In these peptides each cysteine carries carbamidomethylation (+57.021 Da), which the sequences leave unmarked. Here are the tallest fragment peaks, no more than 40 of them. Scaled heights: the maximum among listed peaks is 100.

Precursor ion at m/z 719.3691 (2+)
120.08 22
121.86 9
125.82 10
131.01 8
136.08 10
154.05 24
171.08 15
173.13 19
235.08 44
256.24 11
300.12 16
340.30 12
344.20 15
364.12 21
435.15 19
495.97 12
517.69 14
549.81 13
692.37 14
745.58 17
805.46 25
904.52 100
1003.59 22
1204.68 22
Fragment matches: {"692.37": "y6", "805.46": "y7 +L", "904.52": "y8 +V", "1003.59": "y9 +V", "235.08": "b2 +SM[Oxidation]", "364.12": "b3 +E", "435.15": "b4 +A", "171.08": "b2-CH4SO", "300.12": "b3-CH4SO"}
Assignment: SM[Oxidation]EAVVLLTEAMK
Assignment confidence: high
Modified residues: oxidation on M2 | Monoisotopic mass: 1436.7255 Da | Mass error: -1.3 ppm | Bond coverage: 6 of 12 | Protein: von Willebrand factor A domain-containing protein 8 (LOC113501696, A0A7E5WDE9) | Residues: 1226-1238 | Taxon: Trichoplusia ni | Order not fixed by the main ion series: S1-M2, L8-K13

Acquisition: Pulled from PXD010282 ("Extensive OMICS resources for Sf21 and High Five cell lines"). Species in the dataset: Spodoptera frugiperda and Trichoplusia ni. Recorded for this sample: strain: High Five; material: cells; extract: tryptic peptides, high pH reversed-phase prefractionated; method: MaxQuant Andromeda peak list, HCD FTMS. Protease: trypsin. Charge deconvolution was applied to those fragments whose charge was readable.